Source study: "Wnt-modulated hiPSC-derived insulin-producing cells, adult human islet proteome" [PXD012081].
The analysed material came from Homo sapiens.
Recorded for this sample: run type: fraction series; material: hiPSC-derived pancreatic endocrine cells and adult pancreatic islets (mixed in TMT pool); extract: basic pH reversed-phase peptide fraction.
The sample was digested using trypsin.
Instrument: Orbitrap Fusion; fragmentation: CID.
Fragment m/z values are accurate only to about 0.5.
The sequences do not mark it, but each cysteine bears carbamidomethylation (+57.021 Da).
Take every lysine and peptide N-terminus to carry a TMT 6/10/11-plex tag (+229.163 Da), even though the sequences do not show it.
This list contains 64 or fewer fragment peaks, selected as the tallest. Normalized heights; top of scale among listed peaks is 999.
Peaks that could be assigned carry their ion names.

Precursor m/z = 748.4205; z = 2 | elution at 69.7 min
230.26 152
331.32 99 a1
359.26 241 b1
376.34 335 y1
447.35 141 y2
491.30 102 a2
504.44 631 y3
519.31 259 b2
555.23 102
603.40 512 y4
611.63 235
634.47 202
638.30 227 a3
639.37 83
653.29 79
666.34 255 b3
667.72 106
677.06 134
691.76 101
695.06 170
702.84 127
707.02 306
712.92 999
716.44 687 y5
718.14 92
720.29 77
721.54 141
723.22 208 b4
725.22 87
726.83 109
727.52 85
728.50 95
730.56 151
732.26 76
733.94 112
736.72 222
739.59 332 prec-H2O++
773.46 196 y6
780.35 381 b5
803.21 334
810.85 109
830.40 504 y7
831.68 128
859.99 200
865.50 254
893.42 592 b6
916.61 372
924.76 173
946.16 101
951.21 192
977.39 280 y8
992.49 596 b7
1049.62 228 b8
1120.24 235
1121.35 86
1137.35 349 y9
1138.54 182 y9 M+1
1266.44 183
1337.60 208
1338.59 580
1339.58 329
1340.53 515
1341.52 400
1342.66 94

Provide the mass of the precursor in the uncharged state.
That works out to 1494.826 Da: (m/z − 1.00728) × 2.

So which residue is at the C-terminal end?
Residue: lysine (K).

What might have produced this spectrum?
ECFGGIVGAK (confident)